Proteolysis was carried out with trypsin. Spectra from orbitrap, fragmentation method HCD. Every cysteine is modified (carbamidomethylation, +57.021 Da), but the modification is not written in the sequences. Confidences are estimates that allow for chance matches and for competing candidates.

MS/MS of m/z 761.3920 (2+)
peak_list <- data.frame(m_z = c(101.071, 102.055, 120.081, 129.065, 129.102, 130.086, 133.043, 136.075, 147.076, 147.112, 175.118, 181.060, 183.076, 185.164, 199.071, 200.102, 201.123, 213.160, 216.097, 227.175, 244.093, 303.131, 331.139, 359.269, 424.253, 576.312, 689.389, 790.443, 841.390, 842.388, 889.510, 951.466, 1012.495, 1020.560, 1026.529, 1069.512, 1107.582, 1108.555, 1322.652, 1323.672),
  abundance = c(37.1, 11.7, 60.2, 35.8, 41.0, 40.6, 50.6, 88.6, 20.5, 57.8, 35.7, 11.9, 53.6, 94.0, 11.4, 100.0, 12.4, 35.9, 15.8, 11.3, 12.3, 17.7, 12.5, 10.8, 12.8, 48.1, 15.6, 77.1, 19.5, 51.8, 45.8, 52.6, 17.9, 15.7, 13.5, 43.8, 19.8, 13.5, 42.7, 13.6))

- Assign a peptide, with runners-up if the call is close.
  AQTNSMVTLGCLVK (almost certain)

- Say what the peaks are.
  - Q immonium, 101.071
- y1-H2O, 129.102
- y1-NH3, 130.086
- C(cam) immonium, 133.043
- y1, 147.112
- b2-NH3, 183.076
- b2, 200.102
- int(LGC), 331.139
- y3, 359.269
- y5, 576.312
- y6, 689.389
- y7, 790.443
- y8, 889.510
- y9, 1020.560
- y10, 1107.582
- y12, 1322.652